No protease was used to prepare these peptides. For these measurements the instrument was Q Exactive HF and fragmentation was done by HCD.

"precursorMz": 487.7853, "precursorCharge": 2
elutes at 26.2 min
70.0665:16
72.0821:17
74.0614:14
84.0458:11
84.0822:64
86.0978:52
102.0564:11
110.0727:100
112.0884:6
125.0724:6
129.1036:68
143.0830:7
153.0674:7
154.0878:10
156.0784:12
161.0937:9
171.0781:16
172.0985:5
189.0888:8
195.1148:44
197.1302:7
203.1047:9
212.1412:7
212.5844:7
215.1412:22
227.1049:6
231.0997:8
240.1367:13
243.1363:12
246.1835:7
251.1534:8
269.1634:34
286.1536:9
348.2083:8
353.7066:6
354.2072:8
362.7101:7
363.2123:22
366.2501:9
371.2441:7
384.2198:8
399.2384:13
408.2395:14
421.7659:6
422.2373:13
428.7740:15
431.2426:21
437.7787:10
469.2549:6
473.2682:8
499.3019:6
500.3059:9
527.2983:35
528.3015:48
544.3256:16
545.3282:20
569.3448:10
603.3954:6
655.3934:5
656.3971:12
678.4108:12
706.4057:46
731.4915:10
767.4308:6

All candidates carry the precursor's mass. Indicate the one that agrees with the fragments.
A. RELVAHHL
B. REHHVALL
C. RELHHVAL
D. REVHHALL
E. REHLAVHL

A, i.e. RELVAHHL.

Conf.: very high
Peak identities:
m/z 269.1634: y2
m/z 286.1536: b2
m/z 399.2384: b3
m/z 569.3448: b5
m/z 706.4057: b6
m/z 353.7066: b6^2
m/z 422.2373: b7^2
m/z 251.1534: y2-H2O
m/z 371.2441: a3
m/z 678.4108: a6
m/z 72.0821: imm V
m/z 84.0458: imm E-H2O
m/z 86.0978: imm L/I
m/z 102.0564: imm E
m/z 110.0727: imm H
m/z 112.0884: imm R-NH3